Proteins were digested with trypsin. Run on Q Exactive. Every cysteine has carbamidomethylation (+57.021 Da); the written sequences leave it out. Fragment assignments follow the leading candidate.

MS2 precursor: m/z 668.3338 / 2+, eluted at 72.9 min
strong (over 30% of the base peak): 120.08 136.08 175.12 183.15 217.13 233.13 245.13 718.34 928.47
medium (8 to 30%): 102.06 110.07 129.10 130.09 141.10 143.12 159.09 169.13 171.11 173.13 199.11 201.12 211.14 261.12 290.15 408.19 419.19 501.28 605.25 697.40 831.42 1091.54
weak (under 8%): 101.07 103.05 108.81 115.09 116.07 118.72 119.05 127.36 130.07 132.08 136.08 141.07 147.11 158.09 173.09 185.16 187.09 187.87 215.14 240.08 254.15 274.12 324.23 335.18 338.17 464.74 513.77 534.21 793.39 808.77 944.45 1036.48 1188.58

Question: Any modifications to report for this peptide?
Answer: No modification to report.

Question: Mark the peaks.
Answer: 102.06 immonium E, 120.08 immonium F, 136.08 immonium Y, 158.09 y(1)-NH3+, 175.12 y(1)+, 183.15 internal PI-CO, 211.14 internal PI, 217.13 a(2)+, 233.13 internal PY-CO, 245.13 b(2)+, 261.12 internal PY, 290.15 y(2)+, 324.23 internal PII, 408.19 b(3)+, 419.19 y(3)+, 464.74 y(8)++, 534.21 y(4)+, 605.25 y(5)+, 718.34 y(6)+, 831.42 y(7)+, 928.47 y(8)+, 1091.54 y(9)+, 1188.58 y(10)+

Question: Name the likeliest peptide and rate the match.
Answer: FPYPIIADEDR
Assignment confidence: 99%